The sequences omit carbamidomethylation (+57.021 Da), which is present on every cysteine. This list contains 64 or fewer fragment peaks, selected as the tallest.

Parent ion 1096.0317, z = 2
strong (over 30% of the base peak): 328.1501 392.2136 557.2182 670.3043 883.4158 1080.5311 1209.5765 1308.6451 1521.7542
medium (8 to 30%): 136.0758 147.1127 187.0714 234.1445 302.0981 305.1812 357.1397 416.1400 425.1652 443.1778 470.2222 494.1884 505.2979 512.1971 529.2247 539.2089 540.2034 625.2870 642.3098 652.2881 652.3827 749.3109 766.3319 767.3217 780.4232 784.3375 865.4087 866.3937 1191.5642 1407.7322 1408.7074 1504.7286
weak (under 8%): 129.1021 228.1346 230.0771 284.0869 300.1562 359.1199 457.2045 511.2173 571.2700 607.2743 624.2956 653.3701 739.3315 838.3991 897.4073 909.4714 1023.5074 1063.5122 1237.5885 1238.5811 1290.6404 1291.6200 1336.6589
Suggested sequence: not identified
Measured neutral mass: 2190.049 Da

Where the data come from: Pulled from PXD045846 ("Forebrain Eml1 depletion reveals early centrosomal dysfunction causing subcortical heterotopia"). Sample source (organism): Mus musculus. The study maps the proximity interactome of EML1, a gene linked to subcortical heterotopia, and how it changes with the heterotopia-associated T243A mutation. Neuro2A cells expressing BioID-tagged wild-type EML1 or EML1 T243A, or untransfected control cells, were labelled with biotin, and biotinylated proteins were enriched on streptavidin and identified by LC-MS/MS in three independent sets. Sample details: strain: Neuro2A; material: cells; genotype: BioID-EML1 wild type; treatment: biotin; dose: 0.05 mM; extract: streptavidin pull-down of biotinylated proteins. The digest was prepared with trypsin. MS2 spectra: HCD, acquired on Q Exactive.